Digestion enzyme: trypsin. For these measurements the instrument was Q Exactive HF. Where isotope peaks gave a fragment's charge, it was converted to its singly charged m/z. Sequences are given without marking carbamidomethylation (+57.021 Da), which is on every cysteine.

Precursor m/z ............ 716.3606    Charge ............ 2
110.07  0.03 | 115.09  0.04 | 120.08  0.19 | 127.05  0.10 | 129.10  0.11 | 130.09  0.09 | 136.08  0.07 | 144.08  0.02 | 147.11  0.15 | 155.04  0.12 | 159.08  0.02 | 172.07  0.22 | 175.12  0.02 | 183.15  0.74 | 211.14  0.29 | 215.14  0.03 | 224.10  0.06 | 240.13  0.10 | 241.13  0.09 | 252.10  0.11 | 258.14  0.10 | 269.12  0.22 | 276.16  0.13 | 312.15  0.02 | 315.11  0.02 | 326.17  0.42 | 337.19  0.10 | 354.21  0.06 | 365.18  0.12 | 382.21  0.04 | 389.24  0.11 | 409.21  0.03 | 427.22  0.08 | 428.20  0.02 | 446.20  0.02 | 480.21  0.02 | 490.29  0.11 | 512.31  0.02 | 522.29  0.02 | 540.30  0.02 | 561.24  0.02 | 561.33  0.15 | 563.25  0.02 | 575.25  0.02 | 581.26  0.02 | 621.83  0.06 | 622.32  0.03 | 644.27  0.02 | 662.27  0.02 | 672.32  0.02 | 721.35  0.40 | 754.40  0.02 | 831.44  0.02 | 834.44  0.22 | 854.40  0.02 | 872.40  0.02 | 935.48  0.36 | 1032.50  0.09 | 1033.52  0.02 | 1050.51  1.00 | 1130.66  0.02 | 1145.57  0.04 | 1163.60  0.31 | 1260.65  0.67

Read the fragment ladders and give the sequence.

The precursor sits at m/z 716.3606 with charge 2+, so the neutral mass is 1430.707 Da.

In the y series, reading runs from the C-terminus and begins at water plus a proton (19.018):
y1 147.11: +128.09 = K
y2 276.16: +129.05 = E
y3 389.24: +113.08 = L/I
y4 490.29: +101.05 = T
y5 561.33: +71.04 = A
y6 721.35: +160.02 = C(+57.02)
y7 834.44: +113.09 = L/I
y8 935.48: +101.04 = T
y9 1050.51: +115.03 = D
y10 1163.60: +113.09 = L/I
y11 1260.65: +97.05 = P
Difference between MH+ and the last y ion: 171.06 = tentatively G + N, order unknown

b series read N-terminus first; origin at a proton (1.007):
b2 172.07: +171.06 = tentatively G + N, order unknown
b3 269.12: +97.05 = P
b4 382.21: +113.09 = L/I

Combined: (171.06 Da)PLDTLCATLEK. These steps give only the mass of each gap. L = Leu or Ile.

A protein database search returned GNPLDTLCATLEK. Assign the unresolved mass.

171.06: GN, 171.064 by calculation
Its calculated mass is 1430.708 Da, and the precursor gives 1430.707.

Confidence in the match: very high
Peak labels: 129.10: y1-H2O; 130.09: y1-NH3; 144.08: a2; 147.11: y1; 155.04: b2-NH3; 172.07: b2; 183.15: internal PL-CO; 211.14: internal PL; 215.14: internal TL; 241.13: a3; 252.10: b3-NH3; 258.14: y2-H2O; 269.12: b3; 276.16: y2; 326.17: internal PLD; 354.21: a4; 365.18: b4-NH3; 382.21: b4; 389.24: y3; 409.21: y7-NH3²⁺; 427.22: internal PLDT; 446.20: internal TLCA; 480.21: b5-NH3; 490.29: y4; 540.30: internal PLDTL; 561.33: y5; 581.26: b6-NH3; 621.83: y11-H2O²⁺; 622.32: y11-NH3²⁺; 721.35: y6; 834.44: y7; 935.48: y8; 1032.50: y9-H2O; 1050.51: y9; 1163.60: y10; 1260.65: y11